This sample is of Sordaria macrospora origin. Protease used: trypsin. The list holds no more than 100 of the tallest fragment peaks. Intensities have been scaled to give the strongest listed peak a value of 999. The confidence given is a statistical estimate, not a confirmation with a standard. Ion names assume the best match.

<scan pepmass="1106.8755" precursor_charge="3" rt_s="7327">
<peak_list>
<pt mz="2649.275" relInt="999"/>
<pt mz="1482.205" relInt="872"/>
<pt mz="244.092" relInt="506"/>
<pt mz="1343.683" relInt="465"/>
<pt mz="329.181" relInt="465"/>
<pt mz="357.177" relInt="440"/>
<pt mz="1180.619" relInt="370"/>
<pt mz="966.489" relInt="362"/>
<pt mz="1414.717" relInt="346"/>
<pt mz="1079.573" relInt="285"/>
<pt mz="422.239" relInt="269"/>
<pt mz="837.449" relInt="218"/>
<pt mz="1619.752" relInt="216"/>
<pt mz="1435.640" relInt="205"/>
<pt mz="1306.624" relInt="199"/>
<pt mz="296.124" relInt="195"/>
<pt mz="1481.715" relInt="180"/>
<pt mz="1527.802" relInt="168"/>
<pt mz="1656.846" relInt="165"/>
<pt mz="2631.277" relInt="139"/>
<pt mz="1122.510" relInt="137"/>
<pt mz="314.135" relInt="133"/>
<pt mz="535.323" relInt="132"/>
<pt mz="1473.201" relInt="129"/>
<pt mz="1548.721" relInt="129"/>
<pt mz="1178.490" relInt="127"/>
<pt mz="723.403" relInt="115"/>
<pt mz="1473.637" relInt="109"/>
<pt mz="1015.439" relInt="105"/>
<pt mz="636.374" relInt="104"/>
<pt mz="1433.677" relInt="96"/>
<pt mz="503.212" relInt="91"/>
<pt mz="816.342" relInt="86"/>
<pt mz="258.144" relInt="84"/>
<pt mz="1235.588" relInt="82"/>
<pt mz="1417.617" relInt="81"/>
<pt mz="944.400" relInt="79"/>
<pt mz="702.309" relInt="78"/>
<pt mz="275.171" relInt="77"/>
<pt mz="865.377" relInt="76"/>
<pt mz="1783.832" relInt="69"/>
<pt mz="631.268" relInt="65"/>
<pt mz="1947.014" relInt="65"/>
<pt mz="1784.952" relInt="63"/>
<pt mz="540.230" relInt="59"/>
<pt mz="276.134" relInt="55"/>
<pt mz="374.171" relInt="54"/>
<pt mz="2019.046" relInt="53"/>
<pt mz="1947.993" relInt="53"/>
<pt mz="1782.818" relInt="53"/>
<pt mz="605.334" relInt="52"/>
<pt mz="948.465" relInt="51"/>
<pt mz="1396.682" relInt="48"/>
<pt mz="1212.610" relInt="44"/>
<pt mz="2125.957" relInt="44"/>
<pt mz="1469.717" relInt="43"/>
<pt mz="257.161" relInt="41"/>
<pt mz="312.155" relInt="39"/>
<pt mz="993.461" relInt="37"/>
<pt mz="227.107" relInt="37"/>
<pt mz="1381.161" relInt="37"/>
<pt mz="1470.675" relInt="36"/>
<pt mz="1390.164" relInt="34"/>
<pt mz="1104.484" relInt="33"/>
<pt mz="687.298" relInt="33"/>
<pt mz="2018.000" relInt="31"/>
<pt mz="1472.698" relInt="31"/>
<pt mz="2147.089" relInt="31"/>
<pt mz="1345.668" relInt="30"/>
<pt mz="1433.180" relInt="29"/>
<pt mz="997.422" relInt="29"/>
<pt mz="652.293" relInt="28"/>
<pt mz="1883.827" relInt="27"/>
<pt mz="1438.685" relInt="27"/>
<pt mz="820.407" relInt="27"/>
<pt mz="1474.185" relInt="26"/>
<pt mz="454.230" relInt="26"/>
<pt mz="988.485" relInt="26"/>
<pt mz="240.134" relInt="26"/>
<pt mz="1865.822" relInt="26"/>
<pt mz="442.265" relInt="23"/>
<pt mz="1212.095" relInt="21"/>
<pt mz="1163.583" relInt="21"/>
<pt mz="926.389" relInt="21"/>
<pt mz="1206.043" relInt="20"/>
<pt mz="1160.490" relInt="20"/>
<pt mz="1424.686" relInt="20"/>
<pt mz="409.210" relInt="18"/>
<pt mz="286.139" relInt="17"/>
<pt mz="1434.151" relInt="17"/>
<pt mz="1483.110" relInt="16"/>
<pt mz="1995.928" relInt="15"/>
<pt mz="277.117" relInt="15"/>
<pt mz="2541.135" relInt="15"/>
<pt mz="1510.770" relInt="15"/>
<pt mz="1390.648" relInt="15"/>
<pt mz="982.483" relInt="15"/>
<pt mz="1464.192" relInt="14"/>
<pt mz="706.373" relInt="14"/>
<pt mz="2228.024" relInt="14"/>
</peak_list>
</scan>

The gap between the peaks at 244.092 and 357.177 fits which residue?
The gap amounts to 113.085; the matching residue is leucine or isoleucine (L/I) at residue mass 113.084.

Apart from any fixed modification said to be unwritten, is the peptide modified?
Yes, the peptide carries acetylation on the N-terminus.

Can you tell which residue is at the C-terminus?
Lysine (K)

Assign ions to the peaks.
b2 244.092
y2-H2O 257.161
y2-NH3 258.144
y2 275.171
int. FQ 276.134
int. EF 277.117
int. PSE-H2O 296.124
int. PSE 314.135
a3 329.181
b3 357.177
int. PEF 374.171
y3 422.239
int. KELA 442.265
b4 454.230
int. EPEF 503.212
y4 535.323
int. PSEPE 540.230
int. PEFEQ 631.268
y5 636.374
b6-H2O 652.293
int. PSEPEF 687.298
int. PEFEQA 702.309
y6-NH3 706.373
y6 723.403
y7 837.449
y8 966.489
y9 1079.573
y10-NH3 1163.583
y10 1180.619
y11 1343.683
y23-NH3(2+) 1381.161
y12 1414.717
y24-NH3(2+) 1424.686
y24(2+) 1433.180
y24(2+) iso1 1433.677
y25-NH3(2+) 1473.201
y25(2+) 1481.715
y13-NH3 1510.770
y13 1527.802
y14 1656.846
y15 1784.952
y16 1947.993
y17 2019.046
y18 2147.089
y22-H2O 2631.277

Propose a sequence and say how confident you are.
(ac)-SNLPSEPEFEQAYKELAYTLENSTLFQK
Posterior probability: 99%

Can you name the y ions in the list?
y2, y3, y4, y5, y6, y7, y8, y9, y10, y11, y12, y13, y14, y15, y16, y17, y18, y24 and y25.